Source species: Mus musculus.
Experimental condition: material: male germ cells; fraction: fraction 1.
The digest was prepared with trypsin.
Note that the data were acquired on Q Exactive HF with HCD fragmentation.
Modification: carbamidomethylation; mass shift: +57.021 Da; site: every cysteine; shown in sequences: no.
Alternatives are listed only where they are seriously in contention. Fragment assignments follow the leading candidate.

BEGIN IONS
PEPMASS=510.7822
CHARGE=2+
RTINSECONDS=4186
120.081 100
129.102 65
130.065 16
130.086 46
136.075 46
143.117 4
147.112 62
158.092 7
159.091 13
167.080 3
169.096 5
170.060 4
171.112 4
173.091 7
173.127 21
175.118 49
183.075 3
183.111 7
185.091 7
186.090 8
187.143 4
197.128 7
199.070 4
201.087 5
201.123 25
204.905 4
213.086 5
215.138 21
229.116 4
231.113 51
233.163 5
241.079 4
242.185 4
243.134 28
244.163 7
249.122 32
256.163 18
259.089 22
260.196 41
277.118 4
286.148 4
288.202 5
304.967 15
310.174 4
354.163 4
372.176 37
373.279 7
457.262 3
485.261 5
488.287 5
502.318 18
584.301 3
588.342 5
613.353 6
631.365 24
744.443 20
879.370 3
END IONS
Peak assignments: 120.081 imm(F), 129.102 y1-H2O, 130.086 y1-NH3, 147.112 y1, 242.185 y2-H2O, 249.122 a2, 260.196 y2, 277.118 b2, 354.163 int(LEE-H2O), 372.176 int(LEE), 373.279 y3, 485.261 int(LEEI), 502.318 y4, 613.353 y5-H2O, 631.365 y5, 744.443 y6
Ranked matches:
* EFLEEIIK: highly likely, 85%
* EFLEELLK: less likely, 15%
The I/L forms fit the peaks equally well.
Intensity explained: 51%
Cleavages seen: 6 of 7
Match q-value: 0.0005
Observed mass: 1019.550 Da